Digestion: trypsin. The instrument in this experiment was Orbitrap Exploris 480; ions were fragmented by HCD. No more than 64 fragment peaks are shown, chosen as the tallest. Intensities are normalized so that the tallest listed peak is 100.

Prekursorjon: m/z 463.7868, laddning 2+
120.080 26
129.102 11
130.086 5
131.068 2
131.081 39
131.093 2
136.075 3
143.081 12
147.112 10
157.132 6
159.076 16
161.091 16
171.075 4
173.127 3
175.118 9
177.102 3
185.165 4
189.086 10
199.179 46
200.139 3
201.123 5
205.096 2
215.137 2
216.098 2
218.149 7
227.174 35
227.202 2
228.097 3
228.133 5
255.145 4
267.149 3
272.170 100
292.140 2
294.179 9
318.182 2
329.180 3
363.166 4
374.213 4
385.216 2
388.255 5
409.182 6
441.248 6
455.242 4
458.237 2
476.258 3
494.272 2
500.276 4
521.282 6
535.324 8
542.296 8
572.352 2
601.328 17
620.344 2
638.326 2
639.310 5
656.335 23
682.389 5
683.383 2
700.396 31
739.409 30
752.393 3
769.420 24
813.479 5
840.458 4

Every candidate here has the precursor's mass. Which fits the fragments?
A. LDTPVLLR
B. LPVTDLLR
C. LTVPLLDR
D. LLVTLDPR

Chosen: D (LLVTLDPR). The b and y ions that match come to 2 for A, 2 for B, 3 for C and 7 for D.

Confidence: 99%
Peak labels: 175.118 [y1 +R]; 272.170 [y2 +P]; 500.276 [y4 +LD]; 601.328 [y5 +T]; 700.396 [y6 +V]; 813.479 [y7 +L]; 227.174 [b2 +LL]; 255.145 [y2-17]; 682.389 [y6-18]; 199.179 [a2]; 173.127 [internal VT-28]; 201.123 [internal VT]; 215.137 [internal TL]